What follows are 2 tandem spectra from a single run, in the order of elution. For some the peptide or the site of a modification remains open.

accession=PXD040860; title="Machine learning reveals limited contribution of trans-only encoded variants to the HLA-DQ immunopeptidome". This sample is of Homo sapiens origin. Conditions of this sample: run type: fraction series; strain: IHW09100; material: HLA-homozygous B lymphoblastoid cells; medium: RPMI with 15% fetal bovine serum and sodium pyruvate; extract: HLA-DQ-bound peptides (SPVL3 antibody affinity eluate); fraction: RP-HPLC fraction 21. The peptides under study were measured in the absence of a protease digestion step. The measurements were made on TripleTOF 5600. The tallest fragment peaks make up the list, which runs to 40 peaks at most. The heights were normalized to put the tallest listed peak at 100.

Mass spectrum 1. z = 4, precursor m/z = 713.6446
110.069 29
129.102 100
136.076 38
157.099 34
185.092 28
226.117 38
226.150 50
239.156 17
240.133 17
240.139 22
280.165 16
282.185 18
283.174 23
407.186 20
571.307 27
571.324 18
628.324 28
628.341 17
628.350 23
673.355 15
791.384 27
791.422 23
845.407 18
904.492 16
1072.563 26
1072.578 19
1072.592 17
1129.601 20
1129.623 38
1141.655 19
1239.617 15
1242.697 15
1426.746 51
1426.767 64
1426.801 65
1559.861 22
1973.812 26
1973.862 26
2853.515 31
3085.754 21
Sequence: not identified

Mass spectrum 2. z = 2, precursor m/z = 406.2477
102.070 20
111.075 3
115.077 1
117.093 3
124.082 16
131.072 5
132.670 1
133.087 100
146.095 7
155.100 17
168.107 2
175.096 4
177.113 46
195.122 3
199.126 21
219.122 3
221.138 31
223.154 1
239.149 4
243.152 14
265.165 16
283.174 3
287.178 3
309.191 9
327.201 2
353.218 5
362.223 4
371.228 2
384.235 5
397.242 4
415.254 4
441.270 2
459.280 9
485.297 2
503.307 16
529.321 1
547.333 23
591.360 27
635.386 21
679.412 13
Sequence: no peptide assigned